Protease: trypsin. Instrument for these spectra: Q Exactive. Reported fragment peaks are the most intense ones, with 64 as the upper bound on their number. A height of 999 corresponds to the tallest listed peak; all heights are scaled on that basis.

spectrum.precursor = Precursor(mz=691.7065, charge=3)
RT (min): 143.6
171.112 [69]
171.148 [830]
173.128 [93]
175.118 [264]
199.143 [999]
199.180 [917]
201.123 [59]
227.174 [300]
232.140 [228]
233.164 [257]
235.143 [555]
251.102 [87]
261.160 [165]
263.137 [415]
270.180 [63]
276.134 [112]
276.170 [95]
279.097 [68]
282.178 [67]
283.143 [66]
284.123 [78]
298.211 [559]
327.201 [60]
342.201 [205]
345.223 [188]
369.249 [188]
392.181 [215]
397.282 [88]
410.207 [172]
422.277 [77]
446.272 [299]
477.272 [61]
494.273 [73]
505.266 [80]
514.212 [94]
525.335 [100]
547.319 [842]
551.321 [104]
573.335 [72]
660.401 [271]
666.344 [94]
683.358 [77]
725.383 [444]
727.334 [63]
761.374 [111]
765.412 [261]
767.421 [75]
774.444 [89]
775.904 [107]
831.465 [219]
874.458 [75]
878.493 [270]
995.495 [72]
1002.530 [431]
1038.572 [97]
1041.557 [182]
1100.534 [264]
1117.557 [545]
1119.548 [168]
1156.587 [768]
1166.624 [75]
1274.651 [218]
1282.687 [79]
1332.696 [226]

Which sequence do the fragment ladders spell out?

The neutral mass of the precursor (m/z 691.7065, 3+) is 2072.098 Da.

y ions in order from the C-terminus, measured from water plus a proton (19.018):
y1 175.118: +156.100 = R
y2 232.140: +57.022 = G
y3 345.223: +113.083 = L/I
y4 446.272: +101.049 = T
y5 547.319: +101.047 = T
y6 660.401: +113.082 = L/I
y7 774.444: +114.043 = N
y8 831.465: +57.021 = G
y10 1002.530: +171.065 = a gap consistent with G + N
y11 1117.557: +115.027 = D
Last y ion to whole peptide (MH+): 955.55 = a gap that this step does not resolve

b series, read from the N-terminus, beginning at a proton (1.007):
b2 199.143: +198.136 = tentatively V + V
b3 298.211: +99.068 = V
b4 397.282: +99.071 = V
b 525.335: +128.053 = a gap consistent with Q, or A + G

The complement of y 1117.557 lies 431.22 from b 525.335: a gap that this step does not resolve

Result: <198.136>VV<128.053><431.22>D<171.065>GNLTTLGR, incomplete where a mass is shown. L = Leu or Ile.

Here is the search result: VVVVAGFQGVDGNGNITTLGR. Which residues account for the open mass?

Gap 198.136 -> VV (198.137)
Gap 128.053 -> AG (128.059)
Gap 431.22 -> FQGV (431.217)
Gap 171.065 -> GN (171.064)
Peptide mass: 2072.101 Da (calculated).

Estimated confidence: 99%
Fragment matches:
171.112  internal VA
171.148  a2
175.118  y1
199.143  b2
232.140  y2
270.180  internal VVA
276.134  internal FQ
298.211  b3
327.201  internal VVAG
345.223  y3
369.249  internal VVVA
397.282  b4
446.272  y4
525.335  b6
547.319  y5
660.401  y6
774.444  y7
831.465  y8
1002.530  y10
1100.534  y11-NH3
1117.557  y11